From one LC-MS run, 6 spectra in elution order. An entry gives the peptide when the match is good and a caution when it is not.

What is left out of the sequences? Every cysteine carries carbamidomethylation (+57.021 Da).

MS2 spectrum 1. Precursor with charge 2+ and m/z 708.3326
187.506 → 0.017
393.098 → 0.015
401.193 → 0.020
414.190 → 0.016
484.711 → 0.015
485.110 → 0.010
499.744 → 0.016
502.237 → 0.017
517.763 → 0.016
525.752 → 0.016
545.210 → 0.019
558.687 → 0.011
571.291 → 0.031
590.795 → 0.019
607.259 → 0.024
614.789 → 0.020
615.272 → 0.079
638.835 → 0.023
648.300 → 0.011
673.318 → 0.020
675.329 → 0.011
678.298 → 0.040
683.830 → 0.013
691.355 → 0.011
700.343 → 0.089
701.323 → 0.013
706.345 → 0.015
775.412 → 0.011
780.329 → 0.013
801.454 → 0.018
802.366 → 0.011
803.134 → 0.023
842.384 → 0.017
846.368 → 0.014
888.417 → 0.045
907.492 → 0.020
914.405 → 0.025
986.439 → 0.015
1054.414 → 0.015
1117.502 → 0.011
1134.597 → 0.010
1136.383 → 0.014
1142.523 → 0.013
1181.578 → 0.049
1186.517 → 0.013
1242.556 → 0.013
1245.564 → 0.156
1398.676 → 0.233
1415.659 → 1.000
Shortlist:
1) AVQDNDHALYNR [uncertain]
Measured neutral mass: 1414.651 Da
Matched peaks:
888.417	y7
1117.502	y9 +DN
1245.564	y10 +Q
780.329	b7
1415.659	precursor

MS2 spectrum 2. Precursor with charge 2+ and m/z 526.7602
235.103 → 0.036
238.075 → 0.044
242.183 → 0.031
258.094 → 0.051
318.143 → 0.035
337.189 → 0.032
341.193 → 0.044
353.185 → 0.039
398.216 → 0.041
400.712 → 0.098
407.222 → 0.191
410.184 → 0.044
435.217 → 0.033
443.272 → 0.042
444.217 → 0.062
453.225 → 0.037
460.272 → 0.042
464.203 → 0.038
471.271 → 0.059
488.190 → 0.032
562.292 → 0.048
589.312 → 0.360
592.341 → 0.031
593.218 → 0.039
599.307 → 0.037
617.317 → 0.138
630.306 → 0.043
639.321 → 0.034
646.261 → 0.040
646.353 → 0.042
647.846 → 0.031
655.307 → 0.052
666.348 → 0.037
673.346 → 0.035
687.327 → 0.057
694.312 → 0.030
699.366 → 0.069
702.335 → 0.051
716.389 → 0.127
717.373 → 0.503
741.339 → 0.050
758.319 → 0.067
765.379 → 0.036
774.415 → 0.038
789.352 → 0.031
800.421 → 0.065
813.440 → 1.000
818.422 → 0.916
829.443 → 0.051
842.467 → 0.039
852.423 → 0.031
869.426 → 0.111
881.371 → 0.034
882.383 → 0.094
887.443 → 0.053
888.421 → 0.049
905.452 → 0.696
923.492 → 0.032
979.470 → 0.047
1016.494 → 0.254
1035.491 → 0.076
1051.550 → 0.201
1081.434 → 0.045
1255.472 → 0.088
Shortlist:
1) FSTQEEAIK [probable]
Bond coverage: 5 of 8 | Organism: Periconia digitata | Measured neutral mass: 1051.506 Da
Matched peaks:
460.272	y4
589.312	y5 +E
717.373	y6 +Q
818.422	y7 +T
905.452	y8 +S
453.225	y8++
235.103	b2 +FS
464.203	b4 +TQ
242.183	y2-H2O
699.366	y6-H2O
800.421	y7-H2O
400.712	y7-H2O++
887.443	y8-H2O
888.421	y8-NH3
444.217	y8-H2O++
318.143	b3-H2O

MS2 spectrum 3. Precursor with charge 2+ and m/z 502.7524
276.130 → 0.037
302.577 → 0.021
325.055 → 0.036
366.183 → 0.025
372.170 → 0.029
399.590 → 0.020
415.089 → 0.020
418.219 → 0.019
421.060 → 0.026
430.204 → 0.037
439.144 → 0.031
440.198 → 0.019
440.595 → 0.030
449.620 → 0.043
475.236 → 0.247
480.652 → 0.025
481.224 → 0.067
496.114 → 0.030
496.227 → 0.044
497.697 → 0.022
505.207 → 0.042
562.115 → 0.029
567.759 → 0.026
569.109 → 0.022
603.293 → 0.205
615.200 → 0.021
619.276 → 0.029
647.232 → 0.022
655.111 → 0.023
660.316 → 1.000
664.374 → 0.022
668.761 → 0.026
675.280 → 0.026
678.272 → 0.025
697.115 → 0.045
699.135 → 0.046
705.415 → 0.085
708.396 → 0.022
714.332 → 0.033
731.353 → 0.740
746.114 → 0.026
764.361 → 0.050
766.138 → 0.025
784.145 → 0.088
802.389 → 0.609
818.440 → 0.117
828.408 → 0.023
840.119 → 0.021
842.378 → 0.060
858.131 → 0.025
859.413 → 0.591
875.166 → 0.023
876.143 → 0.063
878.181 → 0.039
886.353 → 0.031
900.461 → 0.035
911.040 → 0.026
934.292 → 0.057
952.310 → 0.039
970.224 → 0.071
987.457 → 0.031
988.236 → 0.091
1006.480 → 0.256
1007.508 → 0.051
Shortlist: unknown
Measured neutral mass: 1003.490 Da

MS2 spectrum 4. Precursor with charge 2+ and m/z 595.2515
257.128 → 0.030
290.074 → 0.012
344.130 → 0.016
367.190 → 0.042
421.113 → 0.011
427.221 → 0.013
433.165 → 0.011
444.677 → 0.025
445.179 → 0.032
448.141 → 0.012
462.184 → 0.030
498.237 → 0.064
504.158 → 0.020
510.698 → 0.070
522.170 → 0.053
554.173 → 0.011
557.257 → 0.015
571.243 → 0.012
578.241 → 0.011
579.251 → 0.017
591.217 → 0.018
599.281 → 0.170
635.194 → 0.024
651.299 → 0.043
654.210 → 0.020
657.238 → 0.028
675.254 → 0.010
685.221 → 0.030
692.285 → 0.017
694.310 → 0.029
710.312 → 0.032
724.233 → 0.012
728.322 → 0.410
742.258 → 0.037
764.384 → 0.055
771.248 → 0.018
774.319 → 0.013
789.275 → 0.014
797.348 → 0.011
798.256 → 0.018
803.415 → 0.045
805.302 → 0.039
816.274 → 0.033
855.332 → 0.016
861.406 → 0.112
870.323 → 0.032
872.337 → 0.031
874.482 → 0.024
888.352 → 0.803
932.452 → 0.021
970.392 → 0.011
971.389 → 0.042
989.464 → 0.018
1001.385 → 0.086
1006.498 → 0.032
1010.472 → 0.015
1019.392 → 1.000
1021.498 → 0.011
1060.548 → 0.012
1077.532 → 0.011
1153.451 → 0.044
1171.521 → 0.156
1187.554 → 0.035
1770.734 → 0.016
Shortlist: no confident match
Measured neutral mass: 1188.488 Da

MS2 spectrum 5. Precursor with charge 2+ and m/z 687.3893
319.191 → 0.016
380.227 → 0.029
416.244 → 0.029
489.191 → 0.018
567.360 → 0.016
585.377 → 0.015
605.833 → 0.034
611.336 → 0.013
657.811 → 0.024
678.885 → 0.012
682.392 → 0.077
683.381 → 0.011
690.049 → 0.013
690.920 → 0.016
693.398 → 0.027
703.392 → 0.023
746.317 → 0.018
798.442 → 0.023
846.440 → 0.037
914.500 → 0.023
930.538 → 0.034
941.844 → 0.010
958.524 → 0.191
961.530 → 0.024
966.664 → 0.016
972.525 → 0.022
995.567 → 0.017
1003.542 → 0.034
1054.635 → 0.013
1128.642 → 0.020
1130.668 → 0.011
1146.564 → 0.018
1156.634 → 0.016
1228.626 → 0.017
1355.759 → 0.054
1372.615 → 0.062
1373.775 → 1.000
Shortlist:
1) TLRPVDYLPTAK [probable]
Bond coverage: 5 of 11 | Organism: Periconia digitata | Measured neutral mass: 1372.764 Da
Matched peaks:
416.244	y4
1003.542	y9
567.360	b5
682.392	b6 +D
958.524	b8 +YL
1156.634	b10 +PT
605.833	b11-NH3++
930.538	a8
1128.642	a10
678.885	precursor-NH3++
1373.775	precursor

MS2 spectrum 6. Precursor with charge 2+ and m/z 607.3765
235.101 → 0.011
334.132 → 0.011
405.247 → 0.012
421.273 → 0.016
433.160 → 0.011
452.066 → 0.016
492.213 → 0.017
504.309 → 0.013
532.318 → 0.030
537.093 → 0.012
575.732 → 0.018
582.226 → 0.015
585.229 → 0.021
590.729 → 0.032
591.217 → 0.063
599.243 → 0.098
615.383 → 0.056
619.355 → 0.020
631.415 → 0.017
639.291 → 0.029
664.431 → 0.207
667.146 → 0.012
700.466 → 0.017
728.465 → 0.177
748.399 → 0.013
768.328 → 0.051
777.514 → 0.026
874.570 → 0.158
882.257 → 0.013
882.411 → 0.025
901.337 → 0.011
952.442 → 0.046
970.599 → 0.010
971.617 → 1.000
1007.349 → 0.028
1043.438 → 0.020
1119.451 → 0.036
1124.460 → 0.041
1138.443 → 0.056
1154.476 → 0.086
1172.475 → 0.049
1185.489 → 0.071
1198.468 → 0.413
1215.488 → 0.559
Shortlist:
1) ELPPIPPLIPK [favoured]
Measured neutral mass: 1212.738 Da
Matched peaks:
664.431	y6
777.514	y7 +I
874.570	y8 +P
971.617	y9 +P
405.247	internal PPIP
421.273	internal LPPI
615.383	internal PPIPPL
631.415	internal PIPPLI

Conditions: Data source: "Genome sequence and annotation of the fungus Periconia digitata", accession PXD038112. The sample under study is from Periconia digitata. Sample details: strain: Y3 (CNCM I-4278); material: mycelium. Protein cleavage by trypsin. Spectrometer: timsTOF Pro.